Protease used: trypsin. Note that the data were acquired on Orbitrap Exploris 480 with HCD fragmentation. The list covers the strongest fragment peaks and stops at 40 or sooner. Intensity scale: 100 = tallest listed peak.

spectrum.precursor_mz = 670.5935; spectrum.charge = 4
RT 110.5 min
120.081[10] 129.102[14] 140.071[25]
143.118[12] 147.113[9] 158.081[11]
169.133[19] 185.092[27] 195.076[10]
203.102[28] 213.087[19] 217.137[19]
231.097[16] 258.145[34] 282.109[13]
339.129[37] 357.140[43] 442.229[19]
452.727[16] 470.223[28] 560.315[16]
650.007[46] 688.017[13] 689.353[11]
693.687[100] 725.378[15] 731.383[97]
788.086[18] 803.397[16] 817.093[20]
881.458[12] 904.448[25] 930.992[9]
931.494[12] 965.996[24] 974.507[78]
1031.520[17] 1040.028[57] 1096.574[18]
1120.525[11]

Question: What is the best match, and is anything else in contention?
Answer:
#1 ETSGLLMSVIRTLSASETNEQREK (0.99)

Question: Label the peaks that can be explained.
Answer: y1 = 147.113; y4 = 560.315; y5 = 689.353; y6 = 803.397; y7 = 904.448; y7++ = 452.727; y9 = 1120.525; y15++ = 881.458; y16++ = 930.992; y17++ = 974.507; y17+++ = 650.007; y18++ = 1040.028; y18+++ = 693.687; y19++ = 1096.574; y19+++ = 731.383; y21+++ = 788.086; y22+++ = 817.093; b2 = 231.097; y1-H2O = 129.102; y2-H2O = 258.145; y17-NH3++ = 965.996; y18-NH3++ = 1031.520; b2-H2O = 213.087; b4-H2O = 357.140; b5-H2O = 470.223; a2 = 203.102; y16++ isotope = 931.494